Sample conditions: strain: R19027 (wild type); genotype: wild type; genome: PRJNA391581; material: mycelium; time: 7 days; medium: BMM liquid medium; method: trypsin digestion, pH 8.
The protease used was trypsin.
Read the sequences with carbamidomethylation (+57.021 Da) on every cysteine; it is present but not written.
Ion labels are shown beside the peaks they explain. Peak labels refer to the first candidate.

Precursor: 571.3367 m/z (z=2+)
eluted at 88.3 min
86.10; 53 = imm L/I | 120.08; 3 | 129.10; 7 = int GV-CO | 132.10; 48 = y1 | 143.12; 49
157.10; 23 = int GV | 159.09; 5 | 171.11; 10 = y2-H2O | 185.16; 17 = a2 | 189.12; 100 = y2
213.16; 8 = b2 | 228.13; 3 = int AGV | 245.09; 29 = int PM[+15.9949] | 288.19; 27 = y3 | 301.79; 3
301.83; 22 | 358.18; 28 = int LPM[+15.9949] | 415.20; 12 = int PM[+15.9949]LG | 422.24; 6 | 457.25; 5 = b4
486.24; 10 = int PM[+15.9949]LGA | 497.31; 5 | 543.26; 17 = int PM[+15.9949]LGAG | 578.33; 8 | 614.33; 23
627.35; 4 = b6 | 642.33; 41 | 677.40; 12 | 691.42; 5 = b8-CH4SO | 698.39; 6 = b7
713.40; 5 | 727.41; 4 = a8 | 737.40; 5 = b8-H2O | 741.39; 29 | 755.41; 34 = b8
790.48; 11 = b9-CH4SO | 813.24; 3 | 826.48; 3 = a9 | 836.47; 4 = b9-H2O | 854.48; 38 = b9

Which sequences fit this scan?
VLPM[+15.9949]LGAGVVGL - 98%

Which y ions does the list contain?
y1, y2 and y3.

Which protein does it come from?
Calcofluor white hypersensitive protein (SMACR_06521, A0A8S8ZDN3), residues 6 to 17.

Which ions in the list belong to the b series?
b2, b4, b6, b7, b8 and b9.

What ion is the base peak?
m/z 189.12 is y2: the last 2 residues (GL), charge 1+.